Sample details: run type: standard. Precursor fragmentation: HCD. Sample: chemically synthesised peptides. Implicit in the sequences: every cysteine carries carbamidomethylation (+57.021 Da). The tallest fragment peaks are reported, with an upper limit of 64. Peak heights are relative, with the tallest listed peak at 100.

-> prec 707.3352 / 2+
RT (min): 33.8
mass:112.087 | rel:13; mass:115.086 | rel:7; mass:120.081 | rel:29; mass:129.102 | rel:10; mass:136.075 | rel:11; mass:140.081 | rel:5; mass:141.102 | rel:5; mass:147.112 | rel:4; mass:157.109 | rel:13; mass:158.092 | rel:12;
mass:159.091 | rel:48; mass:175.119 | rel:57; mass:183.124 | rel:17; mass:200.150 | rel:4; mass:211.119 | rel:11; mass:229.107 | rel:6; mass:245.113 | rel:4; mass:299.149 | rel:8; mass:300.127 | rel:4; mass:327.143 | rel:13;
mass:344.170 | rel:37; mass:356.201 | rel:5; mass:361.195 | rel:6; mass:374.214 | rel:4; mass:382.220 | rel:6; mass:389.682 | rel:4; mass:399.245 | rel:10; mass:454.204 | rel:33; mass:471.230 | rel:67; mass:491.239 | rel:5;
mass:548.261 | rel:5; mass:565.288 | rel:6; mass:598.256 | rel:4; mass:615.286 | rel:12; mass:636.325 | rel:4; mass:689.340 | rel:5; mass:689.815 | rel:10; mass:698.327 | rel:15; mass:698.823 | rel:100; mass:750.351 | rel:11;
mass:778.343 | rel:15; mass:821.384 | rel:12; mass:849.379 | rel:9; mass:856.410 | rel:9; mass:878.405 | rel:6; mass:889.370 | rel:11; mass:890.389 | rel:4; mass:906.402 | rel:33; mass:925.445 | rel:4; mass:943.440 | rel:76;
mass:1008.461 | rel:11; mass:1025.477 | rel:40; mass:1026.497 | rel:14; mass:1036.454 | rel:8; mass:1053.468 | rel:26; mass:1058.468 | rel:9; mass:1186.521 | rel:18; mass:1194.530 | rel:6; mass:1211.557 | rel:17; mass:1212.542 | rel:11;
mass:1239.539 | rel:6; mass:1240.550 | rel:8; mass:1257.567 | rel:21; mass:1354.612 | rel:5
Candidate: RAGADSGYAGFWR (0.99)
Modifications: none
Theoretical neutral mass: 1412.6585 Da
Precursor error: -1.9 ppm
Observed mass: 1412.656 Da
Order not fixed by the main ion series: G3-A4
Fragment assignments:
112.087,imm. R-NH3
120.081,imm. F
136.075,imm. Y
157.109,y1-H2O
158.092,y1-NH3
159.091,imm. W
175.119,y1
200.150,a2
211.119,b2-NH3
344.170,y2-NH3
356.201,b4
361.195,y2
389.682,b8(2+)
454.204,b5-NH3
471.230,b5
491.239,y3-NH3
548.261,y4-NH3
565.288,y4
598.256,b7-NH3
615.286,b7
636.325,y5
698.327,precursor-H2O(2+)
698.823,precursor-NH3(2+)
750.351,a8
778.343,b8
821.384,a9
849.379,b9
856.410,y7
878.405,a10
889.370,b10-NH3
906.402,b10
925.445,y8-H2O
943.440,y8
1025.477,a11
1036.454,b11-NH3
1053.468,b11
1058.468,y9
1186.521,y11
1211.557,a12
1239.539,b12
1240.550,y12-NH3
1257.567,y12